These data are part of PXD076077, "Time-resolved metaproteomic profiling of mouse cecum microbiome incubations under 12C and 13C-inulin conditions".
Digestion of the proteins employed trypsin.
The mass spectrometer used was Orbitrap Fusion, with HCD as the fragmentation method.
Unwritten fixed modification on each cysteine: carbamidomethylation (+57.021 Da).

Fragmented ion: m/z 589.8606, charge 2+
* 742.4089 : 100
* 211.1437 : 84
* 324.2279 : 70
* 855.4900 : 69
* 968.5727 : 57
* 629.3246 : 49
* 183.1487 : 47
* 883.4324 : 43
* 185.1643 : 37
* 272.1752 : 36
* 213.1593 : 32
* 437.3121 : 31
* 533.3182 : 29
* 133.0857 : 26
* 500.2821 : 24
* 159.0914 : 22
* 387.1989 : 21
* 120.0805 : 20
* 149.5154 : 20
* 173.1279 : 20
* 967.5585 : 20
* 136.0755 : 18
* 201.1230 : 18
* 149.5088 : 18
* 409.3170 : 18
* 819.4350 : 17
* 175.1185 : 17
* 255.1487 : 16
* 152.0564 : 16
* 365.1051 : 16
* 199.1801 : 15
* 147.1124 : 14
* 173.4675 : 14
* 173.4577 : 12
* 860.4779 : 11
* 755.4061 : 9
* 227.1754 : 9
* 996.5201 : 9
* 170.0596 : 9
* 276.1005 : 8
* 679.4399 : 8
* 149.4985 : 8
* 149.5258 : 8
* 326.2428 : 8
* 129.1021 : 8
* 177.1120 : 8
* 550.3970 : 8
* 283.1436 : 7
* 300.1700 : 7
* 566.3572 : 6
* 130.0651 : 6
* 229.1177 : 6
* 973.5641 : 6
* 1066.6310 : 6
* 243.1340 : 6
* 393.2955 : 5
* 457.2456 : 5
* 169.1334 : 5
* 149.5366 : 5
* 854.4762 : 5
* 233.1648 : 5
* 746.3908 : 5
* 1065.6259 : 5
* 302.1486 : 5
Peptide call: LPLLIEIPDR (prob. 98%)
Calculated monoisotopic mass: 1177.7071 Da; Mass error: -0.3 ppm; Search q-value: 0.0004; Neutral mass: 1177.707 Da; Residues whose order the peaks leave open: P8-D9
Peaks accounted for: 175.1185 = y1 +R, 387.1989 = y3 +PD, 500.2821 = y4 +I, 629.3246 = y5 +E, 742.4089 = y6 +I, 855.4900 = y7 +L, 968.5727 = y8 +L, 1065.6259 = y9 +P, 533.3182 = y9++, 211.1437 = b2 +LP, 324.2279 = b3 +L, 437.3121 = b4 +L, 550.3970 = b5 +I, 679.4399 = b6 +E, 183.1487 = a2, 409.3170 = a4, 199.1801 = internal LL-CO, 227.1754 = internal LL, 243.1340 = internal IE, 566.3572 = internal PLLIE, 1066.6310 = y9 isotope